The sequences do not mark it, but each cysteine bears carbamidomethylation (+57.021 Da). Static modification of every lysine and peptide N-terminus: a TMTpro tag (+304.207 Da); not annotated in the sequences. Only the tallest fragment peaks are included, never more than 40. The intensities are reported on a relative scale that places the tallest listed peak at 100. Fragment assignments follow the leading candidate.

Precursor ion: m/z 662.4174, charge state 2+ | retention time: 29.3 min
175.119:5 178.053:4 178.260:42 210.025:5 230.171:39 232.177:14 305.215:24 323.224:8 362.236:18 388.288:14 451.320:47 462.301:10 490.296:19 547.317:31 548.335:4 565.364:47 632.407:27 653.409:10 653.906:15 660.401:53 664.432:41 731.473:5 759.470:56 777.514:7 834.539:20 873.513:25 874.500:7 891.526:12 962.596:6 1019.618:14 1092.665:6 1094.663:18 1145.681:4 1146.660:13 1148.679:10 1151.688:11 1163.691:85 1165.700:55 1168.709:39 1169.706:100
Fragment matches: {"tag ion": 305.215, "b1": 362.236, "y1": 451.320, "a2": 462.301, "b2": 490.296, "b3": 547.317, "y2-NH3": 548.335, "y2": 565.364, "a4": 632.407, "p-H2O 2+": 653.409, "p-NH3 2+": 653.906, "b4": 660.401, "y3": 664.432, "a5": 731.473, "b5": 759.470, "y4": 777.514, "y5": 834.539, "b6": 873.513, "y6": 962.596}
Candidate sequences:
- GQGIVNK: 99%
Modified residues: only the fixed ones
Precursor mass error: +2.7 ppm
Bond coverage: 6 of 6
Precursor neutral mass: 1322.820 Da

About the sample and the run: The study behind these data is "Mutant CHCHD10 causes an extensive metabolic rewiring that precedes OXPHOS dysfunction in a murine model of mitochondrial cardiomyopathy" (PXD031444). Species sampled: Mus musculus. Conditions of this sample: material: heart. Proteolysis: trypsin. Fragmentation by HCD; spectra measured on Orbitrap Fusion Lumos.